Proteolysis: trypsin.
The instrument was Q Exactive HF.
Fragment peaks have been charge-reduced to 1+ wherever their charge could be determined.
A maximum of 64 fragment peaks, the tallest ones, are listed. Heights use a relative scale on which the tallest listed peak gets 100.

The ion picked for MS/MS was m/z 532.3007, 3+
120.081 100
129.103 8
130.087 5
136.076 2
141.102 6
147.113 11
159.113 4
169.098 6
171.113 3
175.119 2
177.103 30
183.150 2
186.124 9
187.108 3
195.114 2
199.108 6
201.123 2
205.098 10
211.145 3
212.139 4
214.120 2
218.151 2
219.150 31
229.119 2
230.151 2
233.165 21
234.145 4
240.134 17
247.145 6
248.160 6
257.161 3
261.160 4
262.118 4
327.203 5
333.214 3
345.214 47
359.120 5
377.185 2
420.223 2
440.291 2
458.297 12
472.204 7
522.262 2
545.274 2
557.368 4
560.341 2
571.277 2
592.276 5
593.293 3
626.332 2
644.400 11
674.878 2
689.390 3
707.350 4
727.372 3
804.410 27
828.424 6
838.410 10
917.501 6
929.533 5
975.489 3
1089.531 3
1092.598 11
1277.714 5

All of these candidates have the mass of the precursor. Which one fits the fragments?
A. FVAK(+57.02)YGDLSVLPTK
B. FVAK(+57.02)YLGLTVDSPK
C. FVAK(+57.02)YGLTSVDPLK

Answer: A
Tally of matched b and y ions: 12 for A, 6 for B and 6 for C.

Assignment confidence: probable
Ions assigned:
147.113,y1
248.160,y2
345.214,y3
458.297,y4
557.368,y5
644.400,y6
929.533,y9
1092.598,y10
1277.714,y11
674.878,y12 2+
247.145,b2
838.410,b7
129.103,y1-H2O
130.087,y1-NH3
230.151,y2-H2O
327.203,y3-H2O
440.291,y4-H2O
219.150,a2
159.113,SV-CO internal
169.098,SV-H2O internal
171.113,VA internal
183.150,LP-CO internal
187.108,SV internal
199.108,PT internal
201.123,LS internal
211.145,LP internal
229.119,DL internal
257.161,AK(+57.02) internal
420.223,AK(+57.02)Y internal
120.081,imm(F)
136.076,imm(Y)